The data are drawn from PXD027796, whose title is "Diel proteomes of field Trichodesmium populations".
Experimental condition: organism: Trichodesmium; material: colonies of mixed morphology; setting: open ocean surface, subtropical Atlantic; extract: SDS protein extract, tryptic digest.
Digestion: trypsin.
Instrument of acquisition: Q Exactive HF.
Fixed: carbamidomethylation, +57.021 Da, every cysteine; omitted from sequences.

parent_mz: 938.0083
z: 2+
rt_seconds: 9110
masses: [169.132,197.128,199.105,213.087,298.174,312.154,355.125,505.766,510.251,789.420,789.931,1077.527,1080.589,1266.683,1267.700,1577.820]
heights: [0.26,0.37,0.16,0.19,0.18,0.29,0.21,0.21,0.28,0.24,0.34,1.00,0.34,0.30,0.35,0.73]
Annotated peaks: 1080.589 = y9, 1266.683 = y11, 1577.820 = y14, 789.420 = y14++, 197.128 = b2, 298.174 = b3, 510.251 = b5, 169.132 = a2, 199.105 = internal PT, 213.087 = internal PD, 312.154 = internal PDV
Likeliest peptide: VPTPDVSVVDLTFKTEK
Est. probability: 90%
Close rivals: none in contention
Calculated mass: 1874.0037 Da
Precursor mass error: -0.9 ppm
Intensity explained: 61%
Backbone bonds with an ion: 5 of 16
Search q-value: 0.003
Residues the ladder does not order: V1-P2, P4-D5, S7-V8, V9-K17